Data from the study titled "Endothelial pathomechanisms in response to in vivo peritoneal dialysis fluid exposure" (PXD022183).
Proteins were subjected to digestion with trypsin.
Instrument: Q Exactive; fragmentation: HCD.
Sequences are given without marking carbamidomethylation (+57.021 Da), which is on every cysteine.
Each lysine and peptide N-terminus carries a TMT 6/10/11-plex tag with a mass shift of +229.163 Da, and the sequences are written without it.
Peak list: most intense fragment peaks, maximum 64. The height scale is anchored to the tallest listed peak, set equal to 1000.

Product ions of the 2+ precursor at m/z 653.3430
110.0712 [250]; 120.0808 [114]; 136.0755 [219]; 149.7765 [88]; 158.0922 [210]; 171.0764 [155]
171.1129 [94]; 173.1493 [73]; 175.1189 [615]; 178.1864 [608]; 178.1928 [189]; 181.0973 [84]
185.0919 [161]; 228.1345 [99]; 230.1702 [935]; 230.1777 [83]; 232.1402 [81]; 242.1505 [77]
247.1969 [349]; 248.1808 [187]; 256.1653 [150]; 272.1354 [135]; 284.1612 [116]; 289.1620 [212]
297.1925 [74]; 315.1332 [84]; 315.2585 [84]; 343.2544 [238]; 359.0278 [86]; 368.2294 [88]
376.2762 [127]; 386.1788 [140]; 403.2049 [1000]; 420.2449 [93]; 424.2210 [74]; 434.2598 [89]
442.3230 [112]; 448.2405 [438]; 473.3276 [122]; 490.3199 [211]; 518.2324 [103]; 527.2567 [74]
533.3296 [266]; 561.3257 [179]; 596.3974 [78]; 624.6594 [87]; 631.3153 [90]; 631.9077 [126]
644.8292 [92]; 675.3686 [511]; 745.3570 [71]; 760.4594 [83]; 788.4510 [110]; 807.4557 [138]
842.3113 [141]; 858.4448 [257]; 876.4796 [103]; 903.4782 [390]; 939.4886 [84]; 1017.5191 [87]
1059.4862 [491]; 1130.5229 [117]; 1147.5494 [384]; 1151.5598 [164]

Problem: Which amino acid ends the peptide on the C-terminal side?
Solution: R = arginine.

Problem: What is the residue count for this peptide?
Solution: Peptide length = 8 residues.

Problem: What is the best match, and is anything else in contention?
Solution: {"W(+31.99)INLDNNR": 0.90}

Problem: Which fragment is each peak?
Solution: y3 at 403.2049; cleaved tag at 230.1702; y1 at 175.1189; b3 at 675.3686; b1 at 448.2405; b5 at 903.4782; a2 at 533.3296; y7 at 858.4448; y2 at 289.1620; y1-NH3 at 158.0922; b2 at 561.3257; y3-NH3 at 386.1788; y2-NH3 at 272.1354; b4 at 788.4510; y4 at 518.2324; a1 at 420.2449; precursor-NH3²⁺ at 644.8292; y5 at 631.3153; b6 at 1017.5191; a4 at 760.4594; y6 at 745.3570

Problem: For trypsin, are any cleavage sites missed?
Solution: None were missed.

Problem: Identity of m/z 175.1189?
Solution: The peak at m/z 175.1189 is the ion y1, which here means the last residue (R), charge 1+.

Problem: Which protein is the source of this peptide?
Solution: Prolargin (PRELP, P51888), residues 130 to 137.

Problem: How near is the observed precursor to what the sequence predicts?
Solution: Using the theoretical m/z of 653.3411, one obtains an error of +2.9 ppm.